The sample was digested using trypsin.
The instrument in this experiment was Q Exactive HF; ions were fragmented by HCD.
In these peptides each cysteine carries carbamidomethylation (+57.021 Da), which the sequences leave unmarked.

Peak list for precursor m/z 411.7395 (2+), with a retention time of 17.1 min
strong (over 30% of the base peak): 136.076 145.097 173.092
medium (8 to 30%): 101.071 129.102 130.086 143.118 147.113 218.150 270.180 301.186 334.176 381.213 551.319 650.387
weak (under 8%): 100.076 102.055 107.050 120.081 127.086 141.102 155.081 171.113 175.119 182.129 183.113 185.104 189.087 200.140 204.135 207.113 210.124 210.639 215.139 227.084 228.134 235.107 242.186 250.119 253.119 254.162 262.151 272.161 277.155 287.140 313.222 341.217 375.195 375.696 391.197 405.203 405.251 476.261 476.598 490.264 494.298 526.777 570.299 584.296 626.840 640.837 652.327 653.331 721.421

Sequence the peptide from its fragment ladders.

For the precursor at m/z 411.7395 in charge state 2+, the neutral mass is 821.464 Da.

y series (read from the C-terminus; start 19.018, water plus a proton):
y1 147.113: +128.095 = K
y2 218.150: +71.037 = A
y3 381.213: +163.063 = Y
y4 494.298: +113.085 = L/I
y5 551.319: +57.021 = G
y6 650.387: +99.068 = V
y7 721.421: +71.034 = A
How far from the last y ion to MH+? 101.05 = T

b series from the N-terminal end, starting value H+ (1.007):
b2 173.092: +172.085 = a gap, perhaps A + T
b3 272.161: +99.069 = V

Match = TAVGIYAK, mass (calc.) = 821.465 Da. The mass differences alone cannot distinguish L from I.

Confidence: 99%
Fragment matches:
y1 147.113
y2 218.150
y3 381.213
y4 494.298
y5 551.319
y6 650.387
y7 721.421
b2 173.092
b3 272.161
y1-H2O 129.102
y1-NH3 130.086
y2-H2O 200.140
b2-H2O 155.081
a2 145.097
int(AV-CO) 143.118
int(AV) 171.113
int(YA-CO) 207.113
int(AVG) 228.134
int(YA) 235.107
int(VGI) 270.180
int(IY) 277.155
int(GIY) 334.176
int(AVGI) 341.217
Y immonium 136.076